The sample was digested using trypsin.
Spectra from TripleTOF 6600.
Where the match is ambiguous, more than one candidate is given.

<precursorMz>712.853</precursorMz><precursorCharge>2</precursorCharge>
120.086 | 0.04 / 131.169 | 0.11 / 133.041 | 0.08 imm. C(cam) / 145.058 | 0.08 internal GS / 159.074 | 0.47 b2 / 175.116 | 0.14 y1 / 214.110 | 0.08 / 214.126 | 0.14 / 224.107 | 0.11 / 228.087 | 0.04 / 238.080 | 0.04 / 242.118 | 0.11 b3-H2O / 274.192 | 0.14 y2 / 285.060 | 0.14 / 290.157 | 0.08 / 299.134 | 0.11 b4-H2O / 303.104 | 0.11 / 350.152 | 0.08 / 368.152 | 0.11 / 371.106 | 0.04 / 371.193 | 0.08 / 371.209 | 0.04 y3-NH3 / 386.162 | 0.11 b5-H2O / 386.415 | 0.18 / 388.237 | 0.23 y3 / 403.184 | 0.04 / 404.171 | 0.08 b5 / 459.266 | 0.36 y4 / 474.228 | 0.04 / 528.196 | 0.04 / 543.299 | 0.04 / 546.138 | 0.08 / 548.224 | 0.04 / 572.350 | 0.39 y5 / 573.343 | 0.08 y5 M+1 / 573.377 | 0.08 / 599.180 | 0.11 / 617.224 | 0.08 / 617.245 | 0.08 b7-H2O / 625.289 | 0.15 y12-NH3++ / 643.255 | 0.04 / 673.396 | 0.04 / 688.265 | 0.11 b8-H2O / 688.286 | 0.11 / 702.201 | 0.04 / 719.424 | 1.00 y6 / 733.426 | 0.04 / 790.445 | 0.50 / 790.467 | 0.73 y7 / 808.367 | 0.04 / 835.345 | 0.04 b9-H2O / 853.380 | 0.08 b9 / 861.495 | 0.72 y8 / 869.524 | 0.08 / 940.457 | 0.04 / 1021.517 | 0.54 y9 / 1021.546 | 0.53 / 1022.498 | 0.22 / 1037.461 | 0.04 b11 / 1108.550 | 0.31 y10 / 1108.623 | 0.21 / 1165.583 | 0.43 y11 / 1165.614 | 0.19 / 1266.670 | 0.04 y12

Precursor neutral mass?
Evaluating 2 × (m/z − 1.00728) gives 1423.691 Da.

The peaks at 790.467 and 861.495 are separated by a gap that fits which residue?
A gap of 71.028 fits alanine (A), residue mass 71.037.

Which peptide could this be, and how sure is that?
TGTGSC[Carbamidomethyl]AAFLANVR, almost certain, 99%

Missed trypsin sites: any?
None present.